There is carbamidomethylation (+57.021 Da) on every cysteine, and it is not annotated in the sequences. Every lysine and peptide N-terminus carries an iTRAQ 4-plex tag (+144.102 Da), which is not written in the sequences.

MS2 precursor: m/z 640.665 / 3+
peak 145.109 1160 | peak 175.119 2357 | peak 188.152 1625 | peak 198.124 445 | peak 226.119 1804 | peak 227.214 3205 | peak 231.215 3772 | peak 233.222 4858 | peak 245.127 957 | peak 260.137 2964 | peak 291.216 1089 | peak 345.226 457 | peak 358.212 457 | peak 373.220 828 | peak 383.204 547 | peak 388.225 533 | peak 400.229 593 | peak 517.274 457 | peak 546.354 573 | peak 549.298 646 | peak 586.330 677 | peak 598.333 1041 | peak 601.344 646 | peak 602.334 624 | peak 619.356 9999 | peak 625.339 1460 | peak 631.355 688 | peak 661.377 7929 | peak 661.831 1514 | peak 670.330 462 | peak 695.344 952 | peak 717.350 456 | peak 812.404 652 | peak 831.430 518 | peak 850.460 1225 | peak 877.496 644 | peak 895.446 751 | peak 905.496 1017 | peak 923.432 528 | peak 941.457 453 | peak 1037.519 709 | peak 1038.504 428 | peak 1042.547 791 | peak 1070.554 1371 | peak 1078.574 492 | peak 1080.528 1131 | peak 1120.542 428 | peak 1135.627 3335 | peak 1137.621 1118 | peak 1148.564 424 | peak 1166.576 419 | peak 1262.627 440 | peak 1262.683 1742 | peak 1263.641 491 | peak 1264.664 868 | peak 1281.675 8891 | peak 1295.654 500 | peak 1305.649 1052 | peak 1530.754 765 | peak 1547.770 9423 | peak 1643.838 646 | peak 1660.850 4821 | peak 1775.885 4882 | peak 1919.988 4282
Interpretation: no reliable match
Measured neutral mass: 1918.973 Da

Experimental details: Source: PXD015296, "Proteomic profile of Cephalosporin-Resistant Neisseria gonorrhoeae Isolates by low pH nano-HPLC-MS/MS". organism=Neisseria gonorrhoeae. Recorded for this sample: material: cells; medium: GC agar; time: 20 h growth; extract: whole-cell lysate, tryptic peptides; itraq channels: reference strain ATCC 49226 (114) and three cephalosporin-resistant clinical isolates (115, 116, 117). The protein sample was treated with trypsin for digestion. The instrument used was Q Exactive.